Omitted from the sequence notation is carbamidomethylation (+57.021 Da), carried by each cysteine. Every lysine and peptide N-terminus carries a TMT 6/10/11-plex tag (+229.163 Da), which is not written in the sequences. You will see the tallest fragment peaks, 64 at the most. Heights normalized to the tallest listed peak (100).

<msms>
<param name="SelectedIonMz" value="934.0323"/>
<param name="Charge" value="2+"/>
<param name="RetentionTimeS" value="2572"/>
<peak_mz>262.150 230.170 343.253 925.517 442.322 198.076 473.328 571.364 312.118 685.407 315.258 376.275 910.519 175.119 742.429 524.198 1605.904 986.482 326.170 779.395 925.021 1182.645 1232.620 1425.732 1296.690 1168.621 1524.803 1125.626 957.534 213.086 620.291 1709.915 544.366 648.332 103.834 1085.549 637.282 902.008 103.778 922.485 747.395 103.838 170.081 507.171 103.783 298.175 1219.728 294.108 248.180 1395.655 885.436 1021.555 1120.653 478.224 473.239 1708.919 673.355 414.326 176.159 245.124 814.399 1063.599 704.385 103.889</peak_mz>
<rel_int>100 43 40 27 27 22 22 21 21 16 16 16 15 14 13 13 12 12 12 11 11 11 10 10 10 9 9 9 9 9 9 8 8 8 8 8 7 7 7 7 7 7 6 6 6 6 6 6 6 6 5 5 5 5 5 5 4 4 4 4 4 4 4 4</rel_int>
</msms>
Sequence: LVENGPAPLVAVTDSR, probability 0.99
Modifications: only the fixed ones | Calculated mass: 1866.0414 Da | Mass error: +4.6 ppm | Share of listed intensity explained: 59% | Bonds covered: 11 of 15 | Residues whose order the peaks leave open: P6-A7, P8-L9, A11-V12, T13-D14
Peak identities: 175.119 (y_1); 230.170 (tag ion); 245.124 (y_2-NH3); 262.150 (y_2); 315.258 (a_1); 343.253 (b_1); 414.326 (a_2); 442.322 (b_2); 478.224 (y_4); 571.364 (b_3); 648.332 (y_6); 685.407 (b_4); 742.429 (b_5); 747.395 (y_7); 910.519 (b_7); 925.021 (precursor-H2O(2+)); 925.517 (precursor-NH3(2+)); 957.534 (y_9); 1120.653 (b_9); 1125.626 (y_11); 1182.645 (y_12); 1219.728 (b_10); 1296.690 (y_13); 1425.732 (y_14); 1524.803 (y_15); 1605.904 (b_14)

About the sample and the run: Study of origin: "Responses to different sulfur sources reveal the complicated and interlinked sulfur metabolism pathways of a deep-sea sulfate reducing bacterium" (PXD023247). Sample source (organism): Oceanidesulfovibrio marinus. Recorded for this sample: run type: fraction series; strain: CS1; material: cells. Peptides were produced with trypsin as the protease. The fragmentation method was HCD, and the measurements were made on Q Exactive Plus.